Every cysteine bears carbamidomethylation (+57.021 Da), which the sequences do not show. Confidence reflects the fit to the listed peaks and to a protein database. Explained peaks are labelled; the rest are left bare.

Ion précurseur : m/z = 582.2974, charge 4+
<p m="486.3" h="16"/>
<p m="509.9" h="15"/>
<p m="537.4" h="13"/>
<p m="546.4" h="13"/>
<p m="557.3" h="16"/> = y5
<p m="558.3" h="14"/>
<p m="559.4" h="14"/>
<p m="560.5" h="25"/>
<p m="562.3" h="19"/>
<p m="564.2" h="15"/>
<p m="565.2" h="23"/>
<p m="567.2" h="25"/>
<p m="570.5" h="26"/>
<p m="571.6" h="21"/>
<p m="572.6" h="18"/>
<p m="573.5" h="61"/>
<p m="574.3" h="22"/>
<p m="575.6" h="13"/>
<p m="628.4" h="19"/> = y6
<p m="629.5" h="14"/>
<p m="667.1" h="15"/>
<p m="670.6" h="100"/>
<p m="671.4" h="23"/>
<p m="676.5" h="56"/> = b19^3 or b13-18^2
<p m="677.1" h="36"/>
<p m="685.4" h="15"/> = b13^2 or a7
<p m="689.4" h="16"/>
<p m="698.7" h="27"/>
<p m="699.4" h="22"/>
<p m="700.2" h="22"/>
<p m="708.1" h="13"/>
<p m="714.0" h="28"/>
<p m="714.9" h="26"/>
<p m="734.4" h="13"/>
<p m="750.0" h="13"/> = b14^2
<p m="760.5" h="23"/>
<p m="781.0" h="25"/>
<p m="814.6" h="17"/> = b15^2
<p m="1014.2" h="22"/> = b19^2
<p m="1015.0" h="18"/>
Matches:
1. TLAEINANRADAEEEAATRIPA	probable
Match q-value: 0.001; Taxon: Mus musculus; Measured neutral mass: 2325.160 Da

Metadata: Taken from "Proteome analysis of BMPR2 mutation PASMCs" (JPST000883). The sample analysed here came from Mus musculus. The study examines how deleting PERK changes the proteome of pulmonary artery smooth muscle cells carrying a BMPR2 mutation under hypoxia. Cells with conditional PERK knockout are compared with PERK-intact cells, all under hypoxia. Experimental condition: material: pulmonary artery smooth muscle cells; genotype: BMPR2 mutant, PERK conditional knockout; treatment: hypoxia. Enzyme: trypsin. Tandem mass spectra were obtained on Orbitrap Fusion ETD. Expect fragment mass errors of up to 0.5 m/z.